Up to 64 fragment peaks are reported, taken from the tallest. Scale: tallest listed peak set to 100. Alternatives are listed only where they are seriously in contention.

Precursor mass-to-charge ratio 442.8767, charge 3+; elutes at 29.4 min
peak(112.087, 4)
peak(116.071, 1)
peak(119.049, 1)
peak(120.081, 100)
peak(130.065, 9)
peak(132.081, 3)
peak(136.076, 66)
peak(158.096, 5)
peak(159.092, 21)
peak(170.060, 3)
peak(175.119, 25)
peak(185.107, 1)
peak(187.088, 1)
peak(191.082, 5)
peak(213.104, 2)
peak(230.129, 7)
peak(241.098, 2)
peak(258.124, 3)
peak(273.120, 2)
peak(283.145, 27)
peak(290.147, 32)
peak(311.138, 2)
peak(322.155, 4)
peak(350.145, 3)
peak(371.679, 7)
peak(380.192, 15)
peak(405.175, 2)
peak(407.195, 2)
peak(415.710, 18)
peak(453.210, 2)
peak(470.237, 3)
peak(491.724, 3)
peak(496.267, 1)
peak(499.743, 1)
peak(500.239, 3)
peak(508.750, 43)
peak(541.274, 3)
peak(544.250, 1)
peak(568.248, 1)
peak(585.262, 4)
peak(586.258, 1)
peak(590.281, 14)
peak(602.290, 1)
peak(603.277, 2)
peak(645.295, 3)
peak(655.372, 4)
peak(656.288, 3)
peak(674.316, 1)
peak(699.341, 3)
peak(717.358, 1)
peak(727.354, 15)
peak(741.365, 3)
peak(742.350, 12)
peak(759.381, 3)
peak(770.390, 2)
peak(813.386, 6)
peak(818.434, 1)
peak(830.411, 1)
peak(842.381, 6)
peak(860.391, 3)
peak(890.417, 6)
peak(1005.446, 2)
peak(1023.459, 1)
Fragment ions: imm(F) at 120.081; imm(Y) at 136.076; y8++ at 508.750; y2 at 290.147; a2 at 283.145; y1 at 175.119; imm(W) at 159.092; y7++ at 415.710; y6++ at 380.192; y9++ at 590.281; y6-NH3 at 742.350; y6-NH3++ at 371.679; internal WA-CO at 230.129; y7-NH3 at 813.386; internal PTRDD at 585.262; imm(R-NH3) at 112.087; y5-NH3 at 645.295; y8-NH3++ at 500.239; internal WA at 258.124; internal PTRD at 470.237; y6-H2O at 741.365; y6 at 759.381; b2 at 311.138; y7-NH3++ at 407.195; y2-NH3 at 273.120; y3 at 405.175; y8-H2O++ at 499.743; y7 at 830.411; y4-NH3 at 544.250
Top candidate: FYWAPTRDDR
Match probability: 99%
Molecular formula: C61H83N17O17 | Mass error: -5.3 ppm | Backbone bonds with an ion: 7 of 9 | Measured neutral mass: 1325.608 Da | Order taken from the database: P5-R7

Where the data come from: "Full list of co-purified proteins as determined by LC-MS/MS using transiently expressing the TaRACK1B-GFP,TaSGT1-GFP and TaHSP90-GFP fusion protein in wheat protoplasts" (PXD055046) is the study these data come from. Derived from Triticum aestivum. Conditions of this sample: material: protoplasts; genotype: transient expression of TaSGT1-GFP; treatment: bait TaSGT1-GFP; time: 16 h after transfection; extract: immunoprecipitation eluate. Enzyme: trypsin. Spectra were acquired by HCD fragmentation.